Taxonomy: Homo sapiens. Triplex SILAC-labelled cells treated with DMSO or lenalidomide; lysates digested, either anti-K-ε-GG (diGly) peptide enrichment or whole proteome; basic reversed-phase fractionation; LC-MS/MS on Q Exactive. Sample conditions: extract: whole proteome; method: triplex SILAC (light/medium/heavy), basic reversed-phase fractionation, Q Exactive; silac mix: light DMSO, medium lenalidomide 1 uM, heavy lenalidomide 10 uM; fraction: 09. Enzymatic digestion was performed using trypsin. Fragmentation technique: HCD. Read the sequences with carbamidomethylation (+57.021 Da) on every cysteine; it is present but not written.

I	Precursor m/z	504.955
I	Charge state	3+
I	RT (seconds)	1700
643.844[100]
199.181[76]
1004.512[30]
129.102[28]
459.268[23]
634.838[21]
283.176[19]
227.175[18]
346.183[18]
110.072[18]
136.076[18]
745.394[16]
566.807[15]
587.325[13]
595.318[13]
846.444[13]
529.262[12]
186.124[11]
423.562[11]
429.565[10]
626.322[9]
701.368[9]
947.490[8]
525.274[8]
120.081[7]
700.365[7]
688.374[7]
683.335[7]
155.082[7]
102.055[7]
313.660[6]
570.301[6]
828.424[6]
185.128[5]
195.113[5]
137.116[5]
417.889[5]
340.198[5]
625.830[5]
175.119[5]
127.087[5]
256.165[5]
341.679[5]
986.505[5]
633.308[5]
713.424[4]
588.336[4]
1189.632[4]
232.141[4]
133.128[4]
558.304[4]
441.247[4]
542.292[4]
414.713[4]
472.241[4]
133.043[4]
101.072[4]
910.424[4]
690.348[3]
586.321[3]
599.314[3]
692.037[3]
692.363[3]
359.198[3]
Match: LLPGKGTTGTQLNGR (0.99)
Mods: none
Molecular formula: C64H113N21O21
Monoisotopic mass: 1511.8420 Da
Matched intensity: 66%
Bond coverage: 13 of 14
From protein: Protein LSM14 homolog B (LSM14B, Q9BX40)
Position in protein: 174-188
Taxon: Homo sapiens
Observed mass: 1511.843 Da
Order taken from the database: none
Peak annotations: 175.12 = y1, 232.14 = y2, 346.18 = y3, 459.27 = y4, 587.33 = y5, 688.37 = y6, 745.39 = y7, 846.44 = y8, 947.49 = y9, 1004.51 = y10, 566.81 = y11 2+, 1189.63 = y12, 595.32 = y12 2+, 643.84 = y13 2+, 429.57 = y13 3+, 227.18 = b2, 570.30 = y5-NH3, 828.42 = y8-H2O, 986.51 = y10-H2O, 634.84 = y13-H2O 2+, 199.18 = a2, 127.09 = int(PG-CO), 155.08 = int(PG), 186.12 = int(GK), 283.18 = int(PGK), 340.20 = int(PGKG), 441.25 = int(PGKGT), 542.29 = int(PGKGTT), 101.07 = imm Q